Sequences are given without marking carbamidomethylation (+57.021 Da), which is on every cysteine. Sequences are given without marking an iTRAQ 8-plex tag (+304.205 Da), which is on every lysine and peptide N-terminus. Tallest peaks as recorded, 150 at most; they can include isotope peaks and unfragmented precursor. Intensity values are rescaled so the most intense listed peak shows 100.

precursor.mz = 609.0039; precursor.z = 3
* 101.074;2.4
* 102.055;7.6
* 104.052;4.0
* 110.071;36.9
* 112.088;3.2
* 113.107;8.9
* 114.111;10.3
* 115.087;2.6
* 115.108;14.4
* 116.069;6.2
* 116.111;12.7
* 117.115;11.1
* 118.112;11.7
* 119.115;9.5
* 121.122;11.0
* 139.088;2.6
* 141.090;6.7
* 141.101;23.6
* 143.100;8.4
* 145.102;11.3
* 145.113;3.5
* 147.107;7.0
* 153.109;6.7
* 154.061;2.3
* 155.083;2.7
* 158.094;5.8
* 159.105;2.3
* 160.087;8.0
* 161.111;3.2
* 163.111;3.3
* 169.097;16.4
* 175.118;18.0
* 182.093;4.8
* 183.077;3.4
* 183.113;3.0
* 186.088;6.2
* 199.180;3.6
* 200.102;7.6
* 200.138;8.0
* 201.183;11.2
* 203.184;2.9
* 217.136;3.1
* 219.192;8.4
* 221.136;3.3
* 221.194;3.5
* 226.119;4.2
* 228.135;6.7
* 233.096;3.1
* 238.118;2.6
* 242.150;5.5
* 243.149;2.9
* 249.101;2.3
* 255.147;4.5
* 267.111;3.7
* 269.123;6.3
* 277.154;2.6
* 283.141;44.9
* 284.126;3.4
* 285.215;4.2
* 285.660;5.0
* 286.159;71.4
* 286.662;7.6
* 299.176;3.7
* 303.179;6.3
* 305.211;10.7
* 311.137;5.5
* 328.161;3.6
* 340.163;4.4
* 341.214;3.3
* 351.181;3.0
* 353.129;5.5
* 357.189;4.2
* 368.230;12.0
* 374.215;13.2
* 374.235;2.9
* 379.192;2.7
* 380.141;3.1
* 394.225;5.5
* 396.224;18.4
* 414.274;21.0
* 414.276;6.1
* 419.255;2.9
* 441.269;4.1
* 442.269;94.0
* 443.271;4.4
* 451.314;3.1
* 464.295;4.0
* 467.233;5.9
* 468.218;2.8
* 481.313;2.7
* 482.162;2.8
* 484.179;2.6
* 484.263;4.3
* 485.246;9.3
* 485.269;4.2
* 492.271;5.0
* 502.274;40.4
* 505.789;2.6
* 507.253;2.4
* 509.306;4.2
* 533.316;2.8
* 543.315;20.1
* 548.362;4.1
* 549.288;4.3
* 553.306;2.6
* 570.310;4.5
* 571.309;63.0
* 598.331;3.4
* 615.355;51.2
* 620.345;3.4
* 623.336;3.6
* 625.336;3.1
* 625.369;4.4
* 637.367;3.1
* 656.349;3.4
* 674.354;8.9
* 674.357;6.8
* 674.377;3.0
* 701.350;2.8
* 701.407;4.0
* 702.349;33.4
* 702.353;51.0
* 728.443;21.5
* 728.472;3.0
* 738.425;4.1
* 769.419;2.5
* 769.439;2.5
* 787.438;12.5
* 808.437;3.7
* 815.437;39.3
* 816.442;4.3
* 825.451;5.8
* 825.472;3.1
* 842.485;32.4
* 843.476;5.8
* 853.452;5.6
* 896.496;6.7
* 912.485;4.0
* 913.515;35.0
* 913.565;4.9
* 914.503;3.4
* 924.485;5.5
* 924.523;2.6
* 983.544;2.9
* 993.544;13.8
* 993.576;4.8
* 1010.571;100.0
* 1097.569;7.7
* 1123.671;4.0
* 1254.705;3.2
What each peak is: 175.118 y1, 303.179 y2, 374.215 y3, 502.274 y4, 615.355 y5, 728.443 y6, 842.485 y7, 913.515 y8, 1010.571 y9, 505.789 y9^2, 1123.671 y10, 1254.705 y11, 442.269 b1, 571.309 b2, 286.159 b2^2, 702.353 b3, 815.437 b4, 912.485 b5, 983.544 b6, 492.271 b6^2, 1097.569 b7, 549.288 b7^2, 158.094 y1-NH3, 357.189 y3-NH3, 484.263 y4-H2O, 485.246 y4-NH3, 598.331 y5-NH3, 825.451 y7-NH3, 896.496 y8-NH3, 993.544 y9-NH3, 553.306 b2-H2O, 277.154 b2-H2O^2, 414.276 a1, 543.315 a2, 674.357 a3, 787.438 a4, 141.101 int(PA-CO), 169.097 int(PA), 186.088 int(AN), 200.102 int(QA), 200.138 int(NL-CO), 228.135 int(NL), 242.150 int(IQ), 283.141 int(PAN), 328.161 int(QAQ), 396.224 int(LPAN), 509.306 int(PANLI), 637.367 int(PANLIQ), 102.055 immonium E, 104.052 immonium M, 110.071 immonium H, 112.088 immonium R-NH3, 305.211 intact tag, 113.107 reporter ion, 114.111 reporter ion, 115.108 reporter ion, 116.111 reporter ion, 117.115 reporter ion, 118.112 reporter ion, 119.115 reporter ion, 121.122 reporter ion, 286.662 b2^2+i, 443.271 b1+i, 816.442 b4+i
Top candidate: HEMLPANLIQAQR - near certain
Modifications: only the fixed ones
Molecular formula: C72[13C]7H133N24[15N]O22S
Calculated mass: 1823.9983 Da
Precursor mass error: -4.6 ppm
Intensity explained: 73%
Bonds covered: 12 of 12
Protein: 6-phosphogluconate dehydrogenase, decarboxylating (Pgd, Q9DCD0)
Protein positions: 435-447

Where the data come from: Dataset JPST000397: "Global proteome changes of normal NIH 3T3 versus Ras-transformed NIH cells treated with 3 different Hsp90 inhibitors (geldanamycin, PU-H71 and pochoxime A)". Material from Mus musculus was analysed. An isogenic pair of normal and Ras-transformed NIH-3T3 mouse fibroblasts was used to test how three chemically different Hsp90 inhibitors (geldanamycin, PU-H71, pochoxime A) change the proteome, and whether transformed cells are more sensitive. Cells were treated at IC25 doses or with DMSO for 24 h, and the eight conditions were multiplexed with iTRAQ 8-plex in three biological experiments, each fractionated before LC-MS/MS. Sample details: material: cultured fibroblast cells; time: 24 h treatment; medium: DMEM with 10% fetal bovine serum; mixed in run: normal NIH-3T3 and Ras-transformed NIH-3T3 cells treated with vehicle (DMSO), geldanamycin, PU-H71 or pochoxime A. Digestion of the proteins employed trypsin. MS used: TripleTOF 5600.